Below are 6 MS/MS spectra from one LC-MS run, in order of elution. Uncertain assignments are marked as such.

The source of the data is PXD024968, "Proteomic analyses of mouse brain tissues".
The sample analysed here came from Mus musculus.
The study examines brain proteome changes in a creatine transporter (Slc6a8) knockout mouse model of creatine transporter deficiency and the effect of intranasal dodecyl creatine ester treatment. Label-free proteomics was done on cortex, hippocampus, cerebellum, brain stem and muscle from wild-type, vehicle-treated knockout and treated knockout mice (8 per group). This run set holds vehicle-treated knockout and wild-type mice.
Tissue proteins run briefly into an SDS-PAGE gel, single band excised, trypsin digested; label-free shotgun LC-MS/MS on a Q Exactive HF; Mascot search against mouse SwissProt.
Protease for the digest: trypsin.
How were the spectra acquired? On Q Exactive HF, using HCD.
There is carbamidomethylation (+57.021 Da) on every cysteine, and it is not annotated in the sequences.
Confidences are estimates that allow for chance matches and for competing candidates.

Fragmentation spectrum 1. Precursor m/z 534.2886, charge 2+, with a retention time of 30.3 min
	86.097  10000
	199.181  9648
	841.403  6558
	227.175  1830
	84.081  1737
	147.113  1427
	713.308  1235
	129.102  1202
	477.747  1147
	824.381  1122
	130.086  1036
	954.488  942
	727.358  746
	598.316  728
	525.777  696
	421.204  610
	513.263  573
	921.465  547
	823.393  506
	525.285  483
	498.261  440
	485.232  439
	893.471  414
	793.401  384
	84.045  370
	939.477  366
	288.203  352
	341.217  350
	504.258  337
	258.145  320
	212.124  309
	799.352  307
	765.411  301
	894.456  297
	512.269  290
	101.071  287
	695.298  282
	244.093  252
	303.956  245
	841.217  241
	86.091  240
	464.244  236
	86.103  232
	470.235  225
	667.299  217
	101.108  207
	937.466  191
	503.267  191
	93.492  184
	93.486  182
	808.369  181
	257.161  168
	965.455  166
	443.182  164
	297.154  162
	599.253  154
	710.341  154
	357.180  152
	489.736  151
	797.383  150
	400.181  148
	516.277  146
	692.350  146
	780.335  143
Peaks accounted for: no assignments
ID: no peptide assigned

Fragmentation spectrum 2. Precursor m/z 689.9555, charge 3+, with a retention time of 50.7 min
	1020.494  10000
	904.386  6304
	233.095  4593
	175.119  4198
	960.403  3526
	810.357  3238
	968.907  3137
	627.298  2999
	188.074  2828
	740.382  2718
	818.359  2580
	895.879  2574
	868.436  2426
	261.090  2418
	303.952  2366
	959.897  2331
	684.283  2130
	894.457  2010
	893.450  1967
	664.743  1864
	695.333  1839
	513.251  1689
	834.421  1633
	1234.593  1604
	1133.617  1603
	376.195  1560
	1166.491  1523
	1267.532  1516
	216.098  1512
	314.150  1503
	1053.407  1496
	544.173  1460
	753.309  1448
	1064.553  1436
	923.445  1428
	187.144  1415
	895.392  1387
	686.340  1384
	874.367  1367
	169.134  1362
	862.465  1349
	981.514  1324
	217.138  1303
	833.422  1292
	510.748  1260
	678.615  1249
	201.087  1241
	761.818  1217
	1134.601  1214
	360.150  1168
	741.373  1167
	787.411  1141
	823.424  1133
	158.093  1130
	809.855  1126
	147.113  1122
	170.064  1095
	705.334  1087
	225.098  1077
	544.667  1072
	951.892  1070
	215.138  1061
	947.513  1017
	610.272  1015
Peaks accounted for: {"175.12": "y1 +R", "376.20": "y3 +SN", "513.25": "y4 +H", "627.30": "y5 +N", "314.15": "y5++", "740.38": "y6 +L", "868.44": "y7 +Q", "981.51": "y8 +I", "761.82": "y12++", "818.36": "y13++ +L", "904.39": "y15++ +GD", "968.91": "y16++ +E", "261.09": "b2 +ME", "158.09": "y1-NH3", "610.27": "y5-NH3", "753.31": "y12-NH3++", "809.86": "y13-NH3++", "895.39": "y15-H2O++", "895.88": "y15-NH3++", "959.90": "y16-H2O++", "960.40": "y16-NH3++", "233.10": "a2", "684.28": "precursor-NH3+++", "225.10": "int(HS)"}
ID: MEGDLNEMEIQLNHSNR + a calcium ion in place of two protons (+37.947 Da) (site open)
Posterior probability: 90%

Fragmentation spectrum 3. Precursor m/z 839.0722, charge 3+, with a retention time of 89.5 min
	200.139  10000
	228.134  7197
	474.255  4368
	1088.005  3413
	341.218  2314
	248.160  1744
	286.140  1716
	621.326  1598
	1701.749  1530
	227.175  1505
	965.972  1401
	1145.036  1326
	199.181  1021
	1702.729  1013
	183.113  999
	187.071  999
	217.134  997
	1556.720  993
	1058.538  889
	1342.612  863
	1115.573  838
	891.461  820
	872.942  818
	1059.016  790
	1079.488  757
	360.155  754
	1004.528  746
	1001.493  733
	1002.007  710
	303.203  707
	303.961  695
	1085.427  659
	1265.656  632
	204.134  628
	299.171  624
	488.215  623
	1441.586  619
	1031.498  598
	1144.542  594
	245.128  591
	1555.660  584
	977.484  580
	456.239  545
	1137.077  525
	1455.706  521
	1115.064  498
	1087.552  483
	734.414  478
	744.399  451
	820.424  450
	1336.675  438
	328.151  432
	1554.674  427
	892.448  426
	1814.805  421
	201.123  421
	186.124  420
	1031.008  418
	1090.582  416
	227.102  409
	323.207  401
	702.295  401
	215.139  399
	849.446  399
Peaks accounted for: {"248.16": "y2 +TK", "474.26": "y4 +PE", "621.33": "y5 +F", "734.41": "y6 +I", "977.48": "y8 +NE", "1090.58": "y9 +L", "1342.61": "y11 +D[+21.9819]D", "1455.71": "y12 +I", "1556.72": "y13 +T", "1088.01": "y18++", "1144.54": "y19++ +I", "228.13": "b2 +NI", "341.22": "b3 +I", "456.24": "y4-H2O", "1079.49": "y18-NH3++", "323.21": "b3-H2O", "200.14": "a2", "199.18": "int(II-CO)", "215.14": "int(TI)", "217.13": "int(PF-CO)", "227.10": "int(PE)", "227.18": "int(II)", "245.13": "int(PF)", "328.15": "int(PET)", "360.16": "int(PFD)", "488.22": "int(PFDQ)", "1145.04": "y19++ iso1"}
ID: NIIPFDQMTIDDLNEIFPETK plus a sodium ion in place of a proton (+21.982 Da), site not determined
Posterior probability: 90%
Species: Mus musculus

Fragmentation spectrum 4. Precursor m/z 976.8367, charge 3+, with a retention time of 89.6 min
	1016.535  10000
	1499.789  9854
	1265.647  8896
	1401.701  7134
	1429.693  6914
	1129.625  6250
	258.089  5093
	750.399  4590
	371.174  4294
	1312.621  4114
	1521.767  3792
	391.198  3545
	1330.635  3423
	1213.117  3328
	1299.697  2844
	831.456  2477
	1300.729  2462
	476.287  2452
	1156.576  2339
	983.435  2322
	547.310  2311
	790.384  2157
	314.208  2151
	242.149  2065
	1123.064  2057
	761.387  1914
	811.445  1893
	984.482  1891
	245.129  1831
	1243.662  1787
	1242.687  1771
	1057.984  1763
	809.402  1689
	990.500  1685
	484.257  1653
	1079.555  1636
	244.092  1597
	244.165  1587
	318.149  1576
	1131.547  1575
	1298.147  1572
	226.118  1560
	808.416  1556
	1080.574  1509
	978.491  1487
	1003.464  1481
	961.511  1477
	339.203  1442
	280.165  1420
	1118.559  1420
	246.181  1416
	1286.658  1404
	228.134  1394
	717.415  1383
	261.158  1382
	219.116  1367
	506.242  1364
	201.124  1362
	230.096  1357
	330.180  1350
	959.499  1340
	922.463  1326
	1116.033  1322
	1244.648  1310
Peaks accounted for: {"246.18": "y2 +VK", "547.31": "y5 +SDV", "717.42": "y7 +GI", "831.46": "y8 +N", "959.50": "y9 +Q", "1016.54": "y10 +G", "1129.63": "y11 +L", "1242.69": "y12 +I", "1499.79": "y14 +PC", "750.40": "y14++", "1080.57": "y20++", "1213.12": "y22++ +NE[+21.9819]", "1298.15": "y24++ +GI", "391.20": "b4", "983.44": "b9", "1330.64": "b12 +FLS", "1429.69": "b13 +V", "1312.62": "b12-H2O", "1401.70": "a13", "201.12": "int(LS)", "228.13": "int(IN)", "230.10": "int(PC-CO)", "258.09": "int(PC)", "261.16": "int(FL)", "371.17": "int(PCI)", "484.26": "int(PCIL)"}
ID: GLYGINEDVFLSVPCILGQNGISDVVK and a sodium ion in place of a proton (+21.982 Da), position not fixed by the fragments
Posterior probability: 90%
Species: Mus musculus

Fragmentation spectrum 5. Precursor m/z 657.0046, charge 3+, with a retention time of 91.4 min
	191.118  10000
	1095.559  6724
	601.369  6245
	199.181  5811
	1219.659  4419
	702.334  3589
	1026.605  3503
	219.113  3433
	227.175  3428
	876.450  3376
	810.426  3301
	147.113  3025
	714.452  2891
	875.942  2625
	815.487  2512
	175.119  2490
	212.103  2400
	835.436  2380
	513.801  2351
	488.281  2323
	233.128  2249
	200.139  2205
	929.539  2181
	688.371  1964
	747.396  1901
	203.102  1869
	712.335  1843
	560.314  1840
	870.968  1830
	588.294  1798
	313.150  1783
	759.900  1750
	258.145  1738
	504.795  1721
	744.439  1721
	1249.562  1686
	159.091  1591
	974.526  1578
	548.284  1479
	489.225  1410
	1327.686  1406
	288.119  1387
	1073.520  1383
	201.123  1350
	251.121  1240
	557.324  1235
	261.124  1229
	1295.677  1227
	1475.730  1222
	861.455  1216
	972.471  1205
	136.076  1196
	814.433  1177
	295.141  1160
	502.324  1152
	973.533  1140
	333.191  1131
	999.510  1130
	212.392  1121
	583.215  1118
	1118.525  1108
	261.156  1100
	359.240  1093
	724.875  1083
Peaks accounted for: {"147.11": "y1 +K", "502.32": "y4 +LLE", "744.44": "y6 +IE", "1219.66": "y10", "759.90": "y13++ +ADL", "810.43": "y14++ +T", "875.94": "y15++ +M", "219.11": "b2 +AF", "258.15": "y2-H2O", "191.12": "a2", "288.12": "int(TAD)", "876.45": "y15++ iso1"}
ID: AFMTADLPNELIELLEK with a sodium ion in place of a proton (+21.982 Da) (unlocalised)
Posterior probability: 40%

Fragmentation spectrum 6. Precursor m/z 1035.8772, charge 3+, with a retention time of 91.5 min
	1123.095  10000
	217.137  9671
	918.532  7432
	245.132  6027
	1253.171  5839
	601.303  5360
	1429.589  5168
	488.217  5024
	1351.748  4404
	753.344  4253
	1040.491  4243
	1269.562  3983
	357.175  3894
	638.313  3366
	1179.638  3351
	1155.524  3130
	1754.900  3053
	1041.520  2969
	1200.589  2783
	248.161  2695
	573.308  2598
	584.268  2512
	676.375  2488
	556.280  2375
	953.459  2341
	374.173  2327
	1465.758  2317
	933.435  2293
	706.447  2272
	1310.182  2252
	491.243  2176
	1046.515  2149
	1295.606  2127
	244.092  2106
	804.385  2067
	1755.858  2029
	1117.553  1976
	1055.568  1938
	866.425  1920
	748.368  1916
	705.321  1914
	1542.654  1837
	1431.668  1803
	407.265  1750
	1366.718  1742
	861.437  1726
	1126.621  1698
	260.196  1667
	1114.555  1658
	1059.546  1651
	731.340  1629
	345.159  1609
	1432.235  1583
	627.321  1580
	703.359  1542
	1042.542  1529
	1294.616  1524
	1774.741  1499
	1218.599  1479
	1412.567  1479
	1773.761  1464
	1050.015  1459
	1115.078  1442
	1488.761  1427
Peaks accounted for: {"260.20": "y2 +LK", "407.27": "y3 +F", "706.45": "y6 +LSV", "918.53": "y8 +PD", "1055.57": "y9 +H", "1126.62": "y10 +A", "1351.75": "y12 +PQ", "676.38": "y12++", "1465.76": "y13 +N", "1123.10": "y20++", "1179.64": "y21++ +L", "1253.17": "y22++ +F", "1366.72": "y24++ +NI", "245.13": "b2 +ML", "374.17": "b3 +E", "488.22": "b4 +N", "601.30": "b5 +I", "748.37": "b6 +F", "861.44": "b7 +L", "1754.90": "b15", "1200.59": "b21++", "1114.56": "y20-NH3++", "584.27": "b5-NH3", "731.34": "b6-NH3", "217.14": "a2", "573.31": "a5", "244.09": "int(EN)", "357.18": "int(LEN)"}
ID: MLENIFLPVFEATINPQAHPDLSVFLK + a sodium ion in place of a proton (+21.982 Da) (site open)
Posterior probability: 90%
Species: Mus musculus